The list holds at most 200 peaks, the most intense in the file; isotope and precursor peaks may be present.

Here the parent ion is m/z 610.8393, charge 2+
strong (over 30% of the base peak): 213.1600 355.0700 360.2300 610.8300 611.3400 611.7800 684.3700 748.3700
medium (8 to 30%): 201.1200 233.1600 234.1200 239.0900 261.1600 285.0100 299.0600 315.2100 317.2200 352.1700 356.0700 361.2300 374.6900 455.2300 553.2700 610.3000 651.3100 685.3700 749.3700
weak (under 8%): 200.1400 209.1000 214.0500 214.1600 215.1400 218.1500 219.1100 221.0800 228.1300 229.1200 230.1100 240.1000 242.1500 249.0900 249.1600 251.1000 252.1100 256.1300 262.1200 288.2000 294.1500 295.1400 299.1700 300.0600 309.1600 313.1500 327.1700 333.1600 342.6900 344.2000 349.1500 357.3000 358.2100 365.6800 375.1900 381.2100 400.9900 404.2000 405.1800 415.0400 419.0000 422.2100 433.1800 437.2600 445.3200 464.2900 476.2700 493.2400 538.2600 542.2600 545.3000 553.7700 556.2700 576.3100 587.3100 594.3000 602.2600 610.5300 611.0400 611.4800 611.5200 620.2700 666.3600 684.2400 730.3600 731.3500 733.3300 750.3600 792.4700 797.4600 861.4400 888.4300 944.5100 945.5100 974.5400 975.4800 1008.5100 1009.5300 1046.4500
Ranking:
1) VIFIPGTAQM(+15.99)K [0.99]
Molecular formula: C56H93N13O15S; Error: +0.5 ppm; Cleavages seen: 8 of 10; Neutral mass: 1219.664 Da; Residues whose order the peaks leave open: V1-I2, M10-K11
Fragment annotation: 213.16 (b2); 256.13 (int PGT); 294.15 (y2); 327.17 (int PGTA); 342.69 (y7-CH4SO++); 358.21 (y3-CH4SO); 360.23 (b3); 361.23 (b3 13C); 365.68 (y7-H2O++); 374.69 (y7++); 375.19 (y7++ 13C); 404.20 (y3-H2O); 405.18 (y3-NH3); 422.21 (y3); 455.23 (int PGTAQ); 493.24 (y4); 594.30 (y5); 602.26 (int PGTAQM(+15.99)); 651.31 (y6); 684.37 (y7-CH4SO); 685.37 (y7-CH4SO 13C); 730.36 (y7-H2O); 731.35 (y7-NH3); 748.37 (y7); 749.37 (y7 13C); 797.46 (y8-CH4SO); 861.44 (y8); 1008.51 (y9)

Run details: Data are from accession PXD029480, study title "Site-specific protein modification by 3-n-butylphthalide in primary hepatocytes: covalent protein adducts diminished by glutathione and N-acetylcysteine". The material is from Rattus norvegicus. The proteins underwent trypsin digestion. The instrument used was Q Exactive HF-X.